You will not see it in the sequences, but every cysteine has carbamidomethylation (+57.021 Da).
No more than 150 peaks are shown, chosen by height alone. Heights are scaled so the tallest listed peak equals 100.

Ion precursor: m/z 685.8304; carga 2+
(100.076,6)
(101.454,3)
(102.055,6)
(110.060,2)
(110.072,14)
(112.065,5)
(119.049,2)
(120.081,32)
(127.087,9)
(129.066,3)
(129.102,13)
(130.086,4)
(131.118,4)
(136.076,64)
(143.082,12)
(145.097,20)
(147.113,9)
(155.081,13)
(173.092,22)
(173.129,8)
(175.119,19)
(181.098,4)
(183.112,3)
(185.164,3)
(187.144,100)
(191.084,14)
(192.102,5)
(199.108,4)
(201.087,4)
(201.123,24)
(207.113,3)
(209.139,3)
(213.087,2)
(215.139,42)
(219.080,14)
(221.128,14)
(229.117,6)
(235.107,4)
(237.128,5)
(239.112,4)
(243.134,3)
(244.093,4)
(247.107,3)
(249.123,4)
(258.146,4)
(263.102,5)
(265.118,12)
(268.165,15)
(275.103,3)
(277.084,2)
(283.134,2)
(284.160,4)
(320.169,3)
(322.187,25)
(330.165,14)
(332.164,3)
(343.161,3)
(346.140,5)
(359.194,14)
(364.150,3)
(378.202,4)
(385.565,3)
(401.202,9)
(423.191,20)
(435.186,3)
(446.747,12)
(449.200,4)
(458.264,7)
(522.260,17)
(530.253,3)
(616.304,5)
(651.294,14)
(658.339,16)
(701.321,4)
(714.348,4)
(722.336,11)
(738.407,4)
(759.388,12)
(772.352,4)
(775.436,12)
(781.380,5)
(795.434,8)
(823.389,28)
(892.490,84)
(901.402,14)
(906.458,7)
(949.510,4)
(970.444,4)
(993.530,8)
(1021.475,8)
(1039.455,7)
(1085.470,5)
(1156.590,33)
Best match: ATLDFTAEVM[Oxidation]EK
Estimated confidence: 99%
Modified residues: oxidation on M10 | Formula: C59H95N13O22S | Calculated monoisotopic mass: 1369.6435 Da | Precursor mass error: +2.0 ppm | Share of listed intensity explained: 32% | Bonds covered: 9 of 11 | Observed mass: 1369.646 Da | Order not shown by the fragments: A1-T2, M10-E11
Peak assignments: 120.081 [Imm-F] | 823.389 [y7+] | 173.092 [b2+] | 423.191 [y3+] | 145.097 [a2+] | 522.260 [y4+] | 658.339 [y6-CH4SO+] | 268.165 [b3-H2O+] | 359.194 [y3-CH4SO+] | 330.165 [internal-TLD] | 651.294 [y5+] | 155.081 [b2-H2O+] | 129.102 [y1-H2O+] | 759.388 [y7-CH4SO+] | 722.336 [y6+] | 401.202 [b4+] | 147.113 [y1+] | 906.458 [y8-CH4SO+] | 458.264 [y4-CH4SO+] | 102.055 [Imm-E] | 346.140 [internal-DFT-H2O] | 1085.470 [y9+] | 130.086 [y1-NH3+] | 258.146 [y2-H2O+] | 449.200 [internal-FTAE] | 970.444 [y8+] | 530.253 [b5-H2O+] | 435.186 [internal-DFTA] | 364.150 [internal-DFT]
Probably mixed in: TIYTPGSTVLYR [z=2] - 175.119 [y1+] | 215.139 [b2+] | 378.202 [b3+] | 795.434 [y7+] | 892.490 [y8+] | 993.530 [y9+]

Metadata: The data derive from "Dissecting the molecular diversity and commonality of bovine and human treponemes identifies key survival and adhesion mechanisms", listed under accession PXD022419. Conditions of this sample: organism: Treponema pedis; material: cell pellet. The peptides come from proteins digested with trypsin. Measured on Q Exactive.